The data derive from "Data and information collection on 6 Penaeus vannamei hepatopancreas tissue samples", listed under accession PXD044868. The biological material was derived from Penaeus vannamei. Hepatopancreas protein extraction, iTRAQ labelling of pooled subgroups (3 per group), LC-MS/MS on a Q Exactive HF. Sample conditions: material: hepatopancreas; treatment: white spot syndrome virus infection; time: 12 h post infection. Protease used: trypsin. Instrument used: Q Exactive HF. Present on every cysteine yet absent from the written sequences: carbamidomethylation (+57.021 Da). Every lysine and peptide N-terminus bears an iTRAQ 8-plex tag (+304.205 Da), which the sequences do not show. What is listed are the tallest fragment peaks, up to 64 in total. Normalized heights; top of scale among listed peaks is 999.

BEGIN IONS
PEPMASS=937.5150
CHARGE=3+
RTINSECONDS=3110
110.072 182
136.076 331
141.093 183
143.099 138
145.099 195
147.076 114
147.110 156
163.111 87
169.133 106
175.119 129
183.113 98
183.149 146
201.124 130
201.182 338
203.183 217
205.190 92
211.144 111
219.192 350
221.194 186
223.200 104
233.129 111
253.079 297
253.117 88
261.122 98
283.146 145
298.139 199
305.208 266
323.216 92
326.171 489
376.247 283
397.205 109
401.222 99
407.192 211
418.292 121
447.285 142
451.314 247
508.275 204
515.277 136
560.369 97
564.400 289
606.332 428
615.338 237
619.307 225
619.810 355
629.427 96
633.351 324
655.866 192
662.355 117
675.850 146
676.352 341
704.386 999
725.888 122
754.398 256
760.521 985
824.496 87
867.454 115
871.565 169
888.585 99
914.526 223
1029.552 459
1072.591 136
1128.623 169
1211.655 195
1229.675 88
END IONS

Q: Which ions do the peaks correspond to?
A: [(564.400, "y2 +KL"), (760.521, "y4 +PV"), (888.585, "y5 +Q"), (376.247, "b1 +A"), (447.285, "b2 +A"), (633.351, "b4 +GE"), (704.386, "b5 +A"), (914.526, "b7 +PL"), (1029.552, "b8 +D"), (1128.623, "b9 +V"), (1229.675, "b10 +T"), (871.565, "y5-NH3"), (615.338, "b4-H2O"), (1211.655, "b10-H2O"), (298.139, "int(EAP)"), (326.171, "int(PLD)"), (397.205, "int(APLD)"), (629.427, "int(PVK)"), (136.076, "imm Y")]

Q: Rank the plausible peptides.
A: AAGEAPLDVTVMDANYQPVKL
Est. probability: 99%

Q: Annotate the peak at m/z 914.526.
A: Identity of m/z 914.526: b7 - the first 7 residues (AAGEAPL), charge 1+.

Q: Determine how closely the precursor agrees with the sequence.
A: From the calculated m/z, 937.5121, an error of +3.1 ppm follows.

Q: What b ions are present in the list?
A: b1, b2, b4, b5, b7, b8, b9 and b10.

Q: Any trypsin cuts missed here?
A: 1 left uncut: after K20.